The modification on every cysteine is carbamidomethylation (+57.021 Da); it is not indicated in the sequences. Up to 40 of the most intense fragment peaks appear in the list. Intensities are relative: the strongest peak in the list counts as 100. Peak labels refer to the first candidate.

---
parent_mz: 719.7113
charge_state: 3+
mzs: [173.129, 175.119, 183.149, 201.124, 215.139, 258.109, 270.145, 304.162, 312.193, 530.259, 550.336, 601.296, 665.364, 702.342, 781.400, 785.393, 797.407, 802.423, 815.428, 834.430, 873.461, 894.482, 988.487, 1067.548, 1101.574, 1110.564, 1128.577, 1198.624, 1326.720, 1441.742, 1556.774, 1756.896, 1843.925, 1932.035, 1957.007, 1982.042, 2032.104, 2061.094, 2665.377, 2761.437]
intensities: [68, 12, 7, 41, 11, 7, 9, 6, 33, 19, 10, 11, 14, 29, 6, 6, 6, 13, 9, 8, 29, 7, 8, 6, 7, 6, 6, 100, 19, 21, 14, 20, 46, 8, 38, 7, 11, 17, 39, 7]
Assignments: [(175.12, "y1 +R"), (550.34, "y4 +VYL"), (665.36, "y5 +D"), (802.42, "y6 +H"), (873.46, "y7 +A"), (988.49, "y8 +D"), (1101.57, "y9 +L"), (1198.62, "y10 +P"), (1326.72, "y11 +K"), (1441.74, "y12 +D"), (1556.77, "y13 +D"), (1756.90, "y15 +SL"), (1843.93, "y16 +S"), (1957.01, "y17 +I"), (201.12, "b2 +TV"), (785.39, "y6-17"), (173.13, "a2")]
Best candidate: TVISSLDDKPLDAHDVYLR
How sure: 0.99
Modified residues: none; Calculated mass: 2156.1113 Da; Precursor error: +0.3 ppm; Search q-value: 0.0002; Neutral mass: 2156.112 Da

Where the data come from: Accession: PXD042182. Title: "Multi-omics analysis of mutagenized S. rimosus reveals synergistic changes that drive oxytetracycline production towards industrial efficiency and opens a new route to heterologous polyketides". Species: Streptomyces rimosus subsp. rimosus. Digestion: trypsin. The measurements were made on Q Exactive HF. Where isotope peaks gave a fragment's charge, it was converted to its singly charged m/z.